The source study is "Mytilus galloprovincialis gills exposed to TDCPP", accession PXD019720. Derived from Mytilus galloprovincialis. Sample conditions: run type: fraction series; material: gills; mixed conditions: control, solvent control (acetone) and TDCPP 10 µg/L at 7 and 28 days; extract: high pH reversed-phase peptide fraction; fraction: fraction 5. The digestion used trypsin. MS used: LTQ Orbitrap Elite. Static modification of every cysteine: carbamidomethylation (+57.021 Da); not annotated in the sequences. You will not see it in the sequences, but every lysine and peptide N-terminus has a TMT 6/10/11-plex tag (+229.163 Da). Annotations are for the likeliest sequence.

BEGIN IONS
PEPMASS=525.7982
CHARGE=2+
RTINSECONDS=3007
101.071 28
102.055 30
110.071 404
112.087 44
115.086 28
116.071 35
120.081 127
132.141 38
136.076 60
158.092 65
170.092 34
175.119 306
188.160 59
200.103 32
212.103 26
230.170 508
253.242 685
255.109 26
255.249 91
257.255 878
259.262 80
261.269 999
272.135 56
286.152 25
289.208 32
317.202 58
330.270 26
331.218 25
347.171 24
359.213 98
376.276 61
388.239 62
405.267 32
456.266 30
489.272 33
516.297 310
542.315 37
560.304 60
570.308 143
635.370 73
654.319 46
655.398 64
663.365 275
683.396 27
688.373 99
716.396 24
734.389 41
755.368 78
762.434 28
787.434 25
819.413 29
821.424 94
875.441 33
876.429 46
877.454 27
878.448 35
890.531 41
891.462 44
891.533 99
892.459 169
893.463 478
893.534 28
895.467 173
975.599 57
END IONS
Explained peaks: 175.119 is y1 +R | 734.389 is y6 | 317.202 is b1 +S | 388.239 is b2 +A | 516.297 is b3 +Q | 663.365 is b4 +F | 762.434 is b5 +V | 158.092 is y1-NH3 | 272.135 is y2-NH3 | 289.208 is a1 | 635.370 is a4 | 101.071 is Q immonium | 112.087 is R-NH3 immonium | 120.081 is F immonium | 230.170 is cleaved tag
Top hit: SAQFVNR
How sure: very high
Other possibilities: none in contention
Mass error: -0.2 ppm; Share of listed intensity explained: 26%; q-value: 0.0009; Organism: Mytilus galloprovincialis; Neutral mass: 1049.582 Da